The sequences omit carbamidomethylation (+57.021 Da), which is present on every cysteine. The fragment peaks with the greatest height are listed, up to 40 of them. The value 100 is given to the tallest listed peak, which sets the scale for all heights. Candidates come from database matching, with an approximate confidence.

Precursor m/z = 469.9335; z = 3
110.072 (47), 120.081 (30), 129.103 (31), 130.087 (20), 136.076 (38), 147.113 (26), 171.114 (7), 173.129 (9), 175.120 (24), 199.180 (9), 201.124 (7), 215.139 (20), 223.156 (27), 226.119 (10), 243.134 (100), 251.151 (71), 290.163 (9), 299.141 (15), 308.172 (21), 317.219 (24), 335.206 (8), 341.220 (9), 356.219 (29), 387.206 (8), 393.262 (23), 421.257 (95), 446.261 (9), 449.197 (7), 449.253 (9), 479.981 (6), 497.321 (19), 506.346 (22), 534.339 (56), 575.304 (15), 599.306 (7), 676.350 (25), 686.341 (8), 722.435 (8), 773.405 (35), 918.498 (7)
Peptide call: HLGLITPTEEGLK
Reliability: secure, 99%
Mods: none; Chemical formula: C63H106N16O20; Error: +1.2 ppm; Backbone bonds with an ion: 10 of 12; Neutral mass: 1406.779 Da
Fragment ions: 147.113: y1, 317.219: y3, 446.261: y4, 575.304: y5, 676.350: y6, 773.405: y7, 387.206: y7²⁺, 251.151: b2, 308.172: b3, 421.257: b4, 534.339: b5, 129.103: y1-H2O, 130.087: y1-NH3, 290.163: b3-H2O, 223.156: a2, 393.262: a4, 506.346: a5, 171.114: int LG, 215.139: int IT, 110.072: imm. H

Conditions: Sample from Homo sapiens. Frag. method: HCD.